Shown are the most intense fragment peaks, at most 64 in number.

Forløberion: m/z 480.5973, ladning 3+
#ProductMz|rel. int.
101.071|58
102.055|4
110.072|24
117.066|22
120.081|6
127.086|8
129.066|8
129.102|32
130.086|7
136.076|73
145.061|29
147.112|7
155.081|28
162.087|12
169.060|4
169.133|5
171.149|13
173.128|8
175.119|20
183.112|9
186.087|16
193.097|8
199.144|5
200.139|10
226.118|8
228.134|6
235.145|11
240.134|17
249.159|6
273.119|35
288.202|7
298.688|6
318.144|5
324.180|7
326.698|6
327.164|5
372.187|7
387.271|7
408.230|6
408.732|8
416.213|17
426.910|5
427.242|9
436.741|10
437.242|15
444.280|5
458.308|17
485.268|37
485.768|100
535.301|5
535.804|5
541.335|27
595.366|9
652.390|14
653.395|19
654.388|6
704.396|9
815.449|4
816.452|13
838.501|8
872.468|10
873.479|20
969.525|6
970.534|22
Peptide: SGQVVPGYGHAVLR
Confidence: 99%
Formula: C64H102N20O18; Monoisotopic mass: 1438.7681 Da; Intensity explained: 43%; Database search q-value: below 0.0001
Explained peaks: 136.08 [imm Y], 101.07 [imm Q], 485.27 [y9^2], 273.12 [b3], 145.06 [b2], 110.07 [imm H], 117.07 [a2], 175.12 [y1], 458.31 [y4], 652.39 [y6], 436.74 [y8^2], 872.47 [y8], 595.37 [y5], 372.19 [b4], 288.20 [y2], 387.27 [y3], 969.53 [y9], 408.23 [y7^2], 326.70 [y6^2], 318.14 [internal PGY], 815.45 [y7]

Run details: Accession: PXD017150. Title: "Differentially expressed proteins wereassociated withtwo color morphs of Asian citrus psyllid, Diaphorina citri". This one is from Diaphorina citri. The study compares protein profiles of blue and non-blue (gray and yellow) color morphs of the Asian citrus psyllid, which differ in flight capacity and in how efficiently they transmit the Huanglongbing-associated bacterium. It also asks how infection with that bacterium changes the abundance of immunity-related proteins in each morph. Protein digestion was performed with trypsin. The instrument was Q Exactive.